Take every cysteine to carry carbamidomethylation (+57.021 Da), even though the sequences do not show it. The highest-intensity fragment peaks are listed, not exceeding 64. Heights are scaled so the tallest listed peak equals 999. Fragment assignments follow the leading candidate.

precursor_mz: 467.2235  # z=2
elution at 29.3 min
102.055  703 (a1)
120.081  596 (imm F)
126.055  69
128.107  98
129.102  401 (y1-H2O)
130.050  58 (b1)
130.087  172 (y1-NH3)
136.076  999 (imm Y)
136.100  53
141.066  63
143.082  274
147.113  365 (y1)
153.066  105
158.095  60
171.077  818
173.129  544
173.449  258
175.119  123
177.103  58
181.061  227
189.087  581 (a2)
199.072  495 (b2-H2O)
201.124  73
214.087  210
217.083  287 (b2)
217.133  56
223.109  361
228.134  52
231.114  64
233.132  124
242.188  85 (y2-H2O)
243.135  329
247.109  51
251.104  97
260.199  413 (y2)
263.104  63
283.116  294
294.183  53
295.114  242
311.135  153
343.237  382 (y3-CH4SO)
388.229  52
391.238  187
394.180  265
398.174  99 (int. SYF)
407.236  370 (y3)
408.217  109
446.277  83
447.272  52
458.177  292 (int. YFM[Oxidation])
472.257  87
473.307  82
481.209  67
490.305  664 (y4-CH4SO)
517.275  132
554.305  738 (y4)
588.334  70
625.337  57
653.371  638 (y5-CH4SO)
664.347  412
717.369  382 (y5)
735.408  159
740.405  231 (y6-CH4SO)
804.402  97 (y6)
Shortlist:
- [Acetyl]-SSYFM[Oxidation]LK: fairly high, 90%
Elemental formula: C43H64N8O13S
Theoretical neutral mass: 932.4314 Da
Mass error: +1.2 ppm
Share of listed intensity explained: 57%
Backbone bonds with an ion: 6 of 6
From protein: 2-hydroxyglutaryl-CoA dehydratase D-component (hgdB, D5RC19)
Location: 202-208
Species: Fusobacterium nucleatum

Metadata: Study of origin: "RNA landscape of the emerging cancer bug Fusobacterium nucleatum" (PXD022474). Source species: Fusobacterium nucleatum subsp. nucleatum ATCC 23726. The study maps the RNA landscape of Fusobacterium nucleatum and tests the regulatory sRNA FoxI by proteomics. Total protein or outer membrane fractions were analysed from bacteria carrying an empty vector, a FoxI overexpression plasmid, or a plasmid expressing the mutant FoxI-3C, with a gel region of interest analysed. Sample conditions: strain: ATCC 23726. Protease used: trypsin. Precursors were fragmented using HCD; instrument: Orbitrap Fusion.